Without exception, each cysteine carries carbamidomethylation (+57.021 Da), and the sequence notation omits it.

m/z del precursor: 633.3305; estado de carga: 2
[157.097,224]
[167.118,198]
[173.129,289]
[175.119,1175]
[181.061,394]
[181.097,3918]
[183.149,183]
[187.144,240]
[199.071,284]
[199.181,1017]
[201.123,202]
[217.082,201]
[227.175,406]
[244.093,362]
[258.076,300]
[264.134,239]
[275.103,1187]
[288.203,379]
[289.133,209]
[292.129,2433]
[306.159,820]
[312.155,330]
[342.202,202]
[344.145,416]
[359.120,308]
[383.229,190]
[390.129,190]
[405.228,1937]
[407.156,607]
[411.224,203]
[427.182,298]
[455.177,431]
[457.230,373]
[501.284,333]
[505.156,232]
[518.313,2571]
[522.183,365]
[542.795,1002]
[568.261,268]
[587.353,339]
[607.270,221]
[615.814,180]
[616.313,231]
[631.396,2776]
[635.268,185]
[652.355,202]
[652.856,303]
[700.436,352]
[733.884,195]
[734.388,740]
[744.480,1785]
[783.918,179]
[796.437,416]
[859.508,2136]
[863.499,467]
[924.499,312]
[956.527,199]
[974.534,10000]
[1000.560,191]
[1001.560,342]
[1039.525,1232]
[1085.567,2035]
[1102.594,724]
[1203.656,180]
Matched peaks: 175.119 = y1 +R, 306.159 = y2 +M, 405.228 = y3 +V, 518.313 = y4 +I, 631.396 = y5 +L, 744.480 = y6 +L, 859.508 = y7 +D, 974.534 = y8 +D, 1102.594 = y9 +Q, 292.129 = b2 +YQ, 407.156 = b3 +D, 522.183 = b4 +D, 635.268 = b5 +L, 289.133 = y2-NH3, 501.284 = y4-NH3, 956.527 = y8-H2O, 1085.567 = y9-NH3, 542.795 = y9-H2O(2+), 275.103 = b2-NH3, 390.129 = b3-NH3, 505.156 = b4-NH3, 264.134 = a2, 607.270 = a5, 199.181 = int(LL-CO), 227.175 = int(LL), 244.093 = int(QD), 342.202 = int(DLL), 344.145 = int(DDL), 359.120 = int(QDD), 457.230 = int(DDLL)
Match: YQDDLLIVMR - 99%
Modifications: none; Matched intensity: 72%; Bonds covered: 9 of 9; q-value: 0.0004; Observed mass: 1264.646 Da; Order not fixed by the main ion series: none

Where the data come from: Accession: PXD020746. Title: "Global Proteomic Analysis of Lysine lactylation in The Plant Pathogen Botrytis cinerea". Sample conditions: organism: Botrytis cinerea; strain: B05.10; material: mycelium; genotype: wild type; medium: YEPD; extract: anti-lactyllysine enriched tryptic peptides. Enzymatic digestion was performed using trypsin. Fragmentation by HCD; spectra measured on Q Exactive HF.